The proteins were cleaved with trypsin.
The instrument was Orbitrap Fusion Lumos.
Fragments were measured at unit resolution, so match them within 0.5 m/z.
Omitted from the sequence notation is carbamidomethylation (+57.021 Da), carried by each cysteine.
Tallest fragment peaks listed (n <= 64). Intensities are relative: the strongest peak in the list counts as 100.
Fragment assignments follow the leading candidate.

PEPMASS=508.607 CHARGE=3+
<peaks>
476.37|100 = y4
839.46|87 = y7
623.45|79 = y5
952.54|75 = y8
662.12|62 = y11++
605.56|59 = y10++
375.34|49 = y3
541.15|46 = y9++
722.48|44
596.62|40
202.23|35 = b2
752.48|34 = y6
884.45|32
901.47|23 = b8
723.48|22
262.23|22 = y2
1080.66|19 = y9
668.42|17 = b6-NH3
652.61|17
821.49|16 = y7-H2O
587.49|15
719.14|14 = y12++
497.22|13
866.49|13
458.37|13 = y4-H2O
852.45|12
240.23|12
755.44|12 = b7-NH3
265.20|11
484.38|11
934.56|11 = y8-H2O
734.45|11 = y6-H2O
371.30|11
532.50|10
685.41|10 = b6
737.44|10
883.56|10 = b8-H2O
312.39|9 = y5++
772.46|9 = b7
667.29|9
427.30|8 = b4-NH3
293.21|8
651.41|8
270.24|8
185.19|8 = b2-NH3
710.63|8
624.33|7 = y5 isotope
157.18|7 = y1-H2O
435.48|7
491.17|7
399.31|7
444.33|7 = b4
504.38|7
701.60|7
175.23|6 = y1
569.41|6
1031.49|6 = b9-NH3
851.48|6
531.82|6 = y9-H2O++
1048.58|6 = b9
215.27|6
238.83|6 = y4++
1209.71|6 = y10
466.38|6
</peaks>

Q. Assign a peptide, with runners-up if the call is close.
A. SNIEKLSEFTLSR
Confidence: firm